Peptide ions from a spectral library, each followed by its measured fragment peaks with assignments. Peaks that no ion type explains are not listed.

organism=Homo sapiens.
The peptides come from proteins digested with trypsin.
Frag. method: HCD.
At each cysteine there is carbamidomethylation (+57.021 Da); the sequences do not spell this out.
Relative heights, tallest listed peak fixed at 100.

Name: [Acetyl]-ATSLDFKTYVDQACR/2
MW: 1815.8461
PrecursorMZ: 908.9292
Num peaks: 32
120.081 19 immonium F
133.043 7 immonium C(cam)
136.076 13 immonium Y
171.077 6 internal-TS-H2O
173.129 7 internal-SL-CO
175.119 26 y1
189.087 10 internal-TS
197.092 33 b2-H2O
201.123 13 internal-SL
215.103 21 b2
276.171 17 internal-FK
284.124 84 b3-H2O
302.136 30 b3
316.151 30 internal-SLD
318.122 11 y2-NH3
335.149 6 y2
397.209 21 b4-H2O
406.187 8 y3
415.218 11 b4
417.199 35 internal-TSLD
512.236 14 b5-H2O
516.235 8 y4-H2O
530.245 8 b5
534.246 72 y4
649.272 22 y5
748.342 26 y6
911.405 50 y7
994.433 8 y8-H2O
1012.453 100 y8
1140.549 39 y9
1287.612 28 y10
1402.651 29 y11
Estimated probability: 99%

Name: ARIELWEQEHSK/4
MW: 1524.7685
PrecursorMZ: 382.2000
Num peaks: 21
110.072 23 immonium H
129.103 25 y1-H2O
130.087 14 y1-NH3
147.113 22 y1
159.092 100 immonium W
211.120 40 b2-NH3
225.100 9 internal-HS
228.146 39 b2
234.145 19 y2
313.235 12 a3
341.230 23 b3
371.205 13 y3
442.278 25 a4
470.273 91 b4
500.253 10 y4
555.361 9 a5
583.357 23 b5
611.279 8 y5-NH3
628.304 10 y5
739.336 8 y6-H2O
757.349 17 y6
Estimated probability: 99%

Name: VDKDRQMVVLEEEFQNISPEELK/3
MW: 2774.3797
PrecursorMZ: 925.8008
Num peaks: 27
120.081 78 immonium F
129.102 47 y1-H2O
130.086 20 y1-NH3
147.113 27 y1
227.103 26 internal-PE
243.134 26 internal-LE
259.092 16 internal-EE
260.197 19 y2
276.134 21 internal-FQ
356.146 39 internal-PEE
371.228 20 y3-H2O
372.176 19 internal-LEE
389.241 17 y3
437.214 16 b7^2
443.177 28 internal-SPEE
469.229 18 internal-PEEL
486.749 38 b8^2
536.284 23 b9^2
615.336 90 y5
702.367 100 y6
815.450 22 y7
873.422 27 b7
929.498 38 y8
972.500 47 b8
1040.522 25 y9-NH3
1071.568 47 b9
1204.615 18 y10
Estimated probability: 99%

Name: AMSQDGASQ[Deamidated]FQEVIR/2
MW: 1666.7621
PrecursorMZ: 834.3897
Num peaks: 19
101.072 16 immonium Q
120.081 27 immonium F
175.091 55 a2
175.119 56 y1
203.085 43 b2
216.098 41 internal-SQ
244.093 17 internal-QD
288.203 24 y2
331.125 29 internal-SQD
387.272 18 y3
516.315 18 y4
644.373 24 y5
791.443 46 y6
920.488 34 y7
1007.518 100 y8
1078.554 28 y9
1135.577 90 y10
1250.605 95 y11
1465.695 25 y13
Estimated probability: 99%

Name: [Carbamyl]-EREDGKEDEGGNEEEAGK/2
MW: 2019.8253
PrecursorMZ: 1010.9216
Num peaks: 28
129.102 8 y1-H2O
147.113 5 y1
186.124 4 y2-H2O
204.134 12 y2
275.171 20 y3
386.203 6 y4-H2O
404.214 12 y4
533.256 10 y5
556.200 15 b4-NH3
573.226 20 b4
741.316 4 b6-NH3
800.804 4 b14-NH3^2
865.324 4 b15-NH3^2
890.385 10 y9
900.843 4 b16-NH3^2
924.897 5 y17^2
985.386 12 b8-NH3
1001.915 7 precursor-H2O^2
1002.407 100 b8
1019.428 12 y10
1114.428 5 b9-NH3
1131.453 4 b9
1134.454 6 y11
1263.497 4 y12
1448.612 14 y14
1471.555 4 b13-NH3
1600.600 5 b14-NH3
1729.640 5 b15-NH3
Estimated probability: 99%